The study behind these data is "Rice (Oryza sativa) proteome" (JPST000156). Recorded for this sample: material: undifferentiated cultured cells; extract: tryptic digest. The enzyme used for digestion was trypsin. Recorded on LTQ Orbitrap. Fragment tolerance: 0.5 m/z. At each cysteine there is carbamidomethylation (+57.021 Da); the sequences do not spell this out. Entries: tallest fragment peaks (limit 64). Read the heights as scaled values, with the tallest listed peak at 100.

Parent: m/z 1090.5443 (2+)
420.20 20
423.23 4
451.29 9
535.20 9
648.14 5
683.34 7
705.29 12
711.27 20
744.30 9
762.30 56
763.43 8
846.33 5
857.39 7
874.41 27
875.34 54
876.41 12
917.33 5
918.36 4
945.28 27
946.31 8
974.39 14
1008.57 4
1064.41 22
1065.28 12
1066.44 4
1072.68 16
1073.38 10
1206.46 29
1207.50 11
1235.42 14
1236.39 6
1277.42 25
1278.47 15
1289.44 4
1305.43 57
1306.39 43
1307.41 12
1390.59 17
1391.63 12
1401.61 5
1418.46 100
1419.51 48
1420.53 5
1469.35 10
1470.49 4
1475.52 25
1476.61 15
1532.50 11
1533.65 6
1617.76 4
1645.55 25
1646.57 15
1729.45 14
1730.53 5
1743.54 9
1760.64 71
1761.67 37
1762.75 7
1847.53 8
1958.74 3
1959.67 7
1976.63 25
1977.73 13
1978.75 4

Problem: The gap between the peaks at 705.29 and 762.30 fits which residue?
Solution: The interval measures 57.01 and matches glycine (G), residue mass 57.02.

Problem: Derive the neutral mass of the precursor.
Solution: 2179.074 Da. Working: subtract the proton mass 1.00728 from the m/z, then multiply by 2.

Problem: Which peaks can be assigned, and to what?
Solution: 420.20 y4, 535.20 y5, 648.14 y6, 705.29 y7, 762.30 y8, 875.34 y9, 974.39 y10, 1235.42 y12, 1469.35 y14, 1729.45 y16, 451.29 b3, 711.27 b5, 874.41 b6, 945.28 b7, 1206.46 b9, 1305.43 b10, 1418.46 b11, 1475.52 b12, 1532.50 b13, 1645.55 b14, 1760.64 b15, 1847.53 b16, 1976.63 b17, 744.30 y8-18, 1289.44 y13-17, 1401.61 b11-17, 1743.54 b15-17, 1958.74 b17-18, 1959.67 b17-17, 423.23 a3, 683.34 a5, 846.33 a6, 917.33 a7, 1064.41 a8, 1277.42 a10, 1390.59 a11, 1617.76 a14, 763.43 y8 13C, 876.41 y9 13C, 946.31 b7 13C, 1207.50 b9 13C, 1236.39 y12 13C, 1419.51 b11 13C, 1470.49 y14 13C, 1476.61 b12 13C, 1533.65 b13 13C, 1646.57 b14 13C, 1730.53 y16 13C, 1761.67 b15 13C, 1977.73 b17 13C

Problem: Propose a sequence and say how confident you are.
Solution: RFFPYYAFNVLGGLDSEGK, high

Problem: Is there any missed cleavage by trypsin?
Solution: The peptide has 1, after R1.

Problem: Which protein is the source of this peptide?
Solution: Proteasome subunit beta type-1 (PBF1, O64464), residues 104 to 122; the same sequence is also encoded elsewhere (other genes: 1).

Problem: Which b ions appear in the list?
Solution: b3, b5, b6, b7, b9, b10, b11, b12, b13, b14, b15, b16 and b17.